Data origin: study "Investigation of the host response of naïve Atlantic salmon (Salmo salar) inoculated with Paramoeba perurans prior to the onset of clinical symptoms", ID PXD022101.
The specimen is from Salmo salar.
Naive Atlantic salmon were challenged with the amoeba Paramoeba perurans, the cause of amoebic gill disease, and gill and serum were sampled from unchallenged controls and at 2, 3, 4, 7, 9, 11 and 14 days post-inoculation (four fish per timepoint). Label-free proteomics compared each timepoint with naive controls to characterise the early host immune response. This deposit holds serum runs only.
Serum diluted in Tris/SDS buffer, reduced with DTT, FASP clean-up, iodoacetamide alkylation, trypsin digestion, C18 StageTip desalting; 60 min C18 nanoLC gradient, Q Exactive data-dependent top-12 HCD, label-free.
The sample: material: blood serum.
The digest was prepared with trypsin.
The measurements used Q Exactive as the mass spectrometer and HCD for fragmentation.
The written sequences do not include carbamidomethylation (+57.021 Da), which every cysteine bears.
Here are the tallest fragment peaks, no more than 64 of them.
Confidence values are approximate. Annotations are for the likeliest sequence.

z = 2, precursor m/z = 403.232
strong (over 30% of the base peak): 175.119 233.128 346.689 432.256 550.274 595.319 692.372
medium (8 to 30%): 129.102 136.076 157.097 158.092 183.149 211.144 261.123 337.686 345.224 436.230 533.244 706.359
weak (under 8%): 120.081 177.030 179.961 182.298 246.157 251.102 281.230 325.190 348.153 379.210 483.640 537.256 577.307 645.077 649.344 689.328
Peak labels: 175.119 -> y1+ +R | 246.157 -> y2+ +A | 345.224 -> y3+ +V | 432.256 -> y4+ +S | 595.319 -> y5+ +Y | 692.372 -> y6+ +P | 346.689 -> y6++ | 211.144 -> b2+ +LP | 158.092 -> y1-NH3+ | 577.307 -> y5-H2O+ | 337.686 -> y6-H2O++ | 183.149 -> a2+ | 233.128 -> int. PY-CO | 251.102 -> int. YS | 261.123 -> int. PY | 348.153 -> int. PYS | 136.076 -> immonium Y
Match: LPYSVAR [80%] or LPYSAVR [20%]
The fragments do not clearly separate these candidates.
Likely co-fragmented peptide: VGVNGFGR (2+), giving 157.097 -> b2+ | 379.210 -> y3+ | 436.230 -> y4+ | 550.274 -> y5+ | 649.344 -> y6+ | 706.359 -> y7+